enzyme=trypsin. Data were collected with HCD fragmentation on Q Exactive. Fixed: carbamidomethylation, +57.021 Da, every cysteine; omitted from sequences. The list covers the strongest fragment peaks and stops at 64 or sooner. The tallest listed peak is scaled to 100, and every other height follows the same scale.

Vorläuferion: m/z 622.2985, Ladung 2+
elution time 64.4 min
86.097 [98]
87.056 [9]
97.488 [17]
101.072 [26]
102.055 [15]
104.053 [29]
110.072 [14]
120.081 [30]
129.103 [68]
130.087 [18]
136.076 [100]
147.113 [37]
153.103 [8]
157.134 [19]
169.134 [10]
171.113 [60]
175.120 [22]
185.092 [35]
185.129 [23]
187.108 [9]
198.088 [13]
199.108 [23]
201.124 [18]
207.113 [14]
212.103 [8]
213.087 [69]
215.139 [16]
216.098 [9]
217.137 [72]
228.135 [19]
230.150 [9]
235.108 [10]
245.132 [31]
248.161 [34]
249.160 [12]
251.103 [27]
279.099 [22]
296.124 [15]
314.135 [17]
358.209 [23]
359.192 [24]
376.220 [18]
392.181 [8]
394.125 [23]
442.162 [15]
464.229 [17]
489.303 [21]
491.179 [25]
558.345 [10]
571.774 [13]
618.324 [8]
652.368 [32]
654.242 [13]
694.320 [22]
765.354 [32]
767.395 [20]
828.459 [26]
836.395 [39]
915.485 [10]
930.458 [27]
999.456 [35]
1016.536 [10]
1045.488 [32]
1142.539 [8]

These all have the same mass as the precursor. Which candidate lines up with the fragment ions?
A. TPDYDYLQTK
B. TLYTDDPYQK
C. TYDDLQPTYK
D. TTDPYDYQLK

Answer: A
Count of matched b and y ions: 12 for A, 5 for B, 3 for C and 3 for D.

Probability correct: 0.99
Ion assignments: y1+ +K = 147.113; y2+ +T = 248.161; y3+ +Q = 376.220; y4+ +L = 489.303; y5+ +Y = 652.368; y6+ +D = 767.395; y7+ +Y = 930.458; y8+ +D = 1045.488; y9+ +P = 1142.539; y9++ = 571.774; b2+ +TP = 199.108; b3+ +D = 314.135; y1-H2O+ = 129.103; y1-NH3+ = 130.087; y2-H2O+ = 230.150; y3-H2O+ = 358.209; y3-NH3+ = 359.192; b3-H2O+ = 296.124; a2+ = 171.113; DYL internal = 392.181; DYD internal = 394.125; YDY internal = 442.162; PDYD internal = 491.179; PDYDY internal = 654.242; imm L/I = 86.097; imm Q = 101.072; imm Y = 136.076